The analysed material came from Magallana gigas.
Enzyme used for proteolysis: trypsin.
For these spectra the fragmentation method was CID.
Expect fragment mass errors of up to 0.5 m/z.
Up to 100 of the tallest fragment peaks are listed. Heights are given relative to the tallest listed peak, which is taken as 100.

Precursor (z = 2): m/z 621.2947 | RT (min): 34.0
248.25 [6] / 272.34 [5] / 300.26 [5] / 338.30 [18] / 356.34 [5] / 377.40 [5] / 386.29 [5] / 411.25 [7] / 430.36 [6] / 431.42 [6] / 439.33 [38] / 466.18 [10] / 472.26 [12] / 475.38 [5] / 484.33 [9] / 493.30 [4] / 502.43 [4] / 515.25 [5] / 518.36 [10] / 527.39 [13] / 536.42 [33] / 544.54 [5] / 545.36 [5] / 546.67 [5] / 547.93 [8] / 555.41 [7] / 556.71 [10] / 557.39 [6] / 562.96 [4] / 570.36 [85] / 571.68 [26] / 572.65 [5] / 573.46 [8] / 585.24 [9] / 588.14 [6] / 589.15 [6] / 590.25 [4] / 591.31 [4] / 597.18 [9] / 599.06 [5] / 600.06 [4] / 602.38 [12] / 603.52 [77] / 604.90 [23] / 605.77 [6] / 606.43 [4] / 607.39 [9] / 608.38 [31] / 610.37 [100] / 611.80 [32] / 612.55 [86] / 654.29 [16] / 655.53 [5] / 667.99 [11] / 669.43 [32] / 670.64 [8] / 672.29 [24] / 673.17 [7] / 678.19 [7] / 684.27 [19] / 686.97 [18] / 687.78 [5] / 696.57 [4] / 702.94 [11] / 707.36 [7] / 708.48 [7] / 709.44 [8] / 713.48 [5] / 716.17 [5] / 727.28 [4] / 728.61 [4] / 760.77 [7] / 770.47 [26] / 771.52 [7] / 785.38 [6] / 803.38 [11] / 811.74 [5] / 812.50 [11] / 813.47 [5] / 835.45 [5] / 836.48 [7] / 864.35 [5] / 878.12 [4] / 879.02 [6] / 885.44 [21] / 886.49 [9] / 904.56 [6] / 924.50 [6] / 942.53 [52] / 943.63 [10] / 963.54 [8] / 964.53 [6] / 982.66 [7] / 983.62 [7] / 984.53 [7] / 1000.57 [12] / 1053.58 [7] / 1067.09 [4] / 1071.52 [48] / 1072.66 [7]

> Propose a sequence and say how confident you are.
VAEGDTVMTYR (99%)

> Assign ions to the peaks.
338.30 = y2 +YR; 439.33 = y3 +T; 570.36 = y4 +M; 669.43 = y5 +V; 770.47 = y6 +T; 885.44 = y7 +D; 942.53 = y8 +G; 1071.52 = y9 +E; 536.42 = y9++; 300.26 = b3 +VAE; 472.26 = b5 +GD; 573.46 = b6 +T; 672.29 = b7 +V; 803.38 = b8 +M; 904.56 = b9 +T; 924.50 = y8-H2O; 1053.58 = y9-H2O; 555.41 = b6-H2O; 654.29 = b7-H2O; 785.38 = b8-H2O; 545.36 = a6; 612.55 = precursor-H2O++; 673.17 = b7 isotope; 771.52 = y6 isotope; 943.63 = y8 isotope; 1072.66 = y9 isotope

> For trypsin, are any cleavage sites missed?
Zero missed sites.

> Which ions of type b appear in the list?
b3, b5, b6, b7, b8 and b9.

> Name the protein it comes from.
E3 ubiquitin-protein ligase RNF25 (CGI_10006445, K1PX68), residues 593 to 603; it is shared, with other genes numbering 1.